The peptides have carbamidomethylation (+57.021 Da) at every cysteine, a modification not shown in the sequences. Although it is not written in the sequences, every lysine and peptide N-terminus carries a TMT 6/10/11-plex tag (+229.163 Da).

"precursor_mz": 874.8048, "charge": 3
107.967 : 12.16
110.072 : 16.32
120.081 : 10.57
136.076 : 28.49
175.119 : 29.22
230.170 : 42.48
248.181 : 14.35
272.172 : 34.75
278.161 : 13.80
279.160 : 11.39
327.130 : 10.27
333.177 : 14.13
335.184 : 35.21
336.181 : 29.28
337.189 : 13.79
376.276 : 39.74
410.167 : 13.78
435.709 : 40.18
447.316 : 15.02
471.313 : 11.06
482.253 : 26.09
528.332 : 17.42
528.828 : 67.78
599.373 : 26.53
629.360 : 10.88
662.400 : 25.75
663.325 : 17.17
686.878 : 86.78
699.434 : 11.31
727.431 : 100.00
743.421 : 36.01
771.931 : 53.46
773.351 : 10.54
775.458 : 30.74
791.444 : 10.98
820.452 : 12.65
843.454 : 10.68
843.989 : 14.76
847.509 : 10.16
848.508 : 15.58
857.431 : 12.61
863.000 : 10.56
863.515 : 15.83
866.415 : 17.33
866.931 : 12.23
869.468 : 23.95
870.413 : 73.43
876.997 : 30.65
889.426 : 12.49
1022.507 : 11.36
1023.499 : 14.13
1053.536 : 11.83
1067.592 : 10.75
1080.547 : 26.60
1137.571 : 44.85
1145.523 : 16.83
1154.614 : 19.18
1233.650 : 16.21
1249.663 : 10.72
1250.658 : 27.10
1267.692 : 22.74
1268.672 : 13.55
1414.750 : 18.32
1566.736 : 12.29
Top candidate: GKTPVDSNDLGPLPPGWEER
Probability: 0.99
PTMs: only the fixed ones | Formula: C111[13C]8H186N28[15N]2O36 | Precursor error: +2.7 ppm | Matched intensity: 41% | Bond coverage: 10 of 19 | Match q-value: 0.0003 | Precursor neutral mass: 2621.393 Da | Order taken from the database: G1-V5, S7-N8, P15-E19
Peak labels: y1 = 175.119, intact tag = 230.170, y7(2+) = 435.709, b5(2+) = 471.313, b6(2+) = 528.828, b8(2+) = 629.360, b9(2+) = 686.878, b10(2+) = 743.421, b11(2+) = 771.931, y6 = 773.351, b12(2+) = 820.452, y7 = 870.413, b13(2+) = 876.997, y9 = 1080.547, y10 = 1137.571, y11 = 1250.658, y14 = 1566.736

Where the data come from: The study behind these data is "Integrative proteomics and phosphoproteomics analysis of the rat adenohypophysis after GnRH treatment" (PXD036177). organism=Rattus norvegicus. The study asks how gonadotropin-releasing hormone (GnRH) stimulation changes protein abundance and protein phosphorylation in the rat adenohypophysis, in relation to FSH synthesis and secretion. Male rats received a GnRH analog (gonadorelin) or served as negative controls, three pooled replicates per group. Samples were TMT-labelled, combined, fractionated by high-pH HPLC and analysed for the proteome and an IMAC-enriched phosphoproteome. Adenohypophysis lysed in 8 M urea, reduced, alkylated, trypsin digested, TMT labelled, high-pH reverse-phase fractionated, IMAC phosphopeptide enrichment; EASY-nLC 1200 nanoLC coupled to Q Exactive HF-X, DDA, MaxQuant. The sample: material: adenohypophysis; multiplexed conditions: negative control and GnRH (gonadorelin) treated. The enzyme used for digestion was trypsin. MS/MS fragmentation: HCD.